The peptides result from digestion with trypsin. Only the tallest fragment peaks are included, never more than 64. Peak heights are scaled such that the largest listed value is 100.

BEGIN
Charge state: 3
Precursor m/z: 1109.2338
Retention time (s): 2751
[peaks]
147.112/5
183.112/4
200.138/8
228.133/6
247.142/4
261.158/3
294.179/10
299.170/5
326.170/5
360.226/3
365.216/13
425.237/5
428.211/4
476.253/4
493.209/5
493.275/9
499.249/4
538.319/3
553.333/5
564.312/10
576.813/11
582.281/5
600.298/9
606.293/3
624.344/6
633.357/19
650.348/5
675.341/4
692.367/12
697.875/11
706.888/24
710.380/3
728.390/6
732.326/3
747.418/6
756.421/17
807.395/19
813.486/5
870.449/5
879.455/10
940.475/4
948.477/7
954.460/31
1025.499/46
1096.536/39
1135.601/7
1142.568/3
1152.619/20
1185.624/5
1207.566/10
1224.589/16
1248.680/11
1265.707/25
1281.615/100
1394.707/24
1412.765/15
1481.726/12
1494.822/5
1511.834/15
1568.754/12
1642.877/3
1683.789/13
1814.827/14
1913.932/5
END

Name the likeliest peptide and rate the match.
QVAEATKPDLVIFVMDSSIGQAAFDQAQAFK (99%)

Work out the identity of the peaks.
147.112: y1, 294.179: y2, 365.216: y3, 183.112: y3^2, 493.275: y4, 247.142: y4^2, 564.312: y5, 692.367: y6, 807.395: y7, 954.460: y8, 1025.499: y9, 1096.536: y10, 1224.589: y11, 1281.615: y12, 1394.707: y13, 1481.726: y14, 1568.754: y15, 1683.789: y16, 1814.827: y17, 228.133: b2, 299.170: b3, 428.211: b4, 499.249: b5, 600.298: b6, 728.390: b7, 940.475: b9, 1152.619: b11, 576.813: b11^2, 1265.707: b12, 633.357: b12^2, 1412.765: b13, 706.888: b13^2, 1511.834: b14, 756.421: b14^2, 1642.877: b15, 879.455: b16^2, 476.253: y4-NH3, 675.341: y6-NH3, 1207.566: y11-NH3, 582.281: b6-H2O, 710.380: b7-H2O, 1135.601: b11-NH3, 1248.680: b12-NH3, 624.344: b12-H2O^2, 1494.822: b14-NH3, 747.418: b14-H2O^2, 870.449: b16-H2O^2, 1142.568: b22-NH3^2, 200.138: a2, 261.158: int. IF, 326.170: int. PDL, 360.226: int. VIF, 425.237: int. PDLV, 493.209: int. FVMD, 538.319: int. PDLVI

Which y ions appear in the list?
y1, y2, y3, y4, y5, y6, y7, y8, y9, y10, y11, y12, y13, y14, y15, y16 and y17.

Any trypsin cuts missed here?
No site was missed.